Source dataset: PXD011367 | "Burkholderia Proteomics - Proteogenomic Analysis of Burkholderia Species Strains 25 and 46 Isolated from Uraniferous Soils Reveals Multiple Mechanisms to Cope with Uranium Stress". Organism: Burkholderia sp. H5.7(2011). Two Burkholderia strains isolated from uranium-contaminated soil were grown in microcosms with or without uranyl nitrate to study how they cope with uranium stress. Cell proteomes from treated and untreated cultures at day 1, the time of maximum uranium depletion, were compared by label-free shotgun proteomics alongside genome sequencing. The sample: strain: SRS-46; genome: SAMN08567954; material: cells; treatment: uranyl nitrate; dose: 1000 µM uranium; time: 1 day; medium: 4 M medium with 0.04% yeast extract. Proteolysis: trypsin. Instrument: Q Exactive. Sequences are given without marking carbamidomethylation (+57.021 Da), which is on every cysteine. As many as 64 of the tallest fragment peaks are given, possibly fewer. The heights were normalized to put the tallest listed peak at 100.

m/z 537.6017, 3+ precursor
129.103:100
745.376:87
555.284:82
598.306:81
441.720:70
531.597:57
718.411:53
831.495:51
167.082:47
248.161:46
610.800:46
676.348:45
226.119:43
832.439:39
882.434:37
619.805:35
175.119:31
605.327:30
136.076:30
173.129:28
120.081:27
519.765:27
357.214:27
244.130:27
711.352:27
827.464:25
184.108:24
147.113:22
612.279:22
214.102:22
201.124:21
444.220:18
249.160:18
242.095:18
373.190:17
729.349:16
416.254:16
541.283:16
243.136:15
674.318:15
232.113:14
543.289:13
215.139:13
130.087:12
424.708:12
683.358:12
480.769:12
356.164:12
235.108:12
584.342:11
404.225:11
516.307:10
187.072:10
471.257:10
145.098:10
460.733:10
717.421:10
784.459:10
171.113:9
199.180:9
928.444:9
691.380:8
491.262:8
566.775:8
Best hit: QMLEAGVHFGHQTR, 99%
Elemental formula: C69H107N23O20S
Calculated mass: 1609.7783 Da
Precursor mass error: +3.1 ppm
Share of listed intensity explained: 47%
Bond coverage: 10 of 13
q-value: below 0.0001
Neutral mass: 1609.783 Da
Order not shown by the fragments: Q1-M2, G6-V7, Q12-T13
What each peak is: y1 = 175.119 | y3 = 404.225 | y4 = 541.283 | y5 = 598.306 | y6 = 745.376 | y7 = 882.434 | y7++ = 441.720 | y9++ = 519.765 | y10++ = 555.284 | y11++ = 619.805 | y12++ = 676.348 | b3 = 373.190 | y11-H2O++ = 610.800 | b2-H2O = 242.095 | b3-NH3 = 356.164 | b6-H2O = 612.279 | b7-H2O = 711.352 | b8-H2O++ = 424.708 | a2 = 232.113 | parent-H2O+++ = 531.597 | internal LE-CO = 215.139 | internal LE = 243.136 | imm(F) = 120.081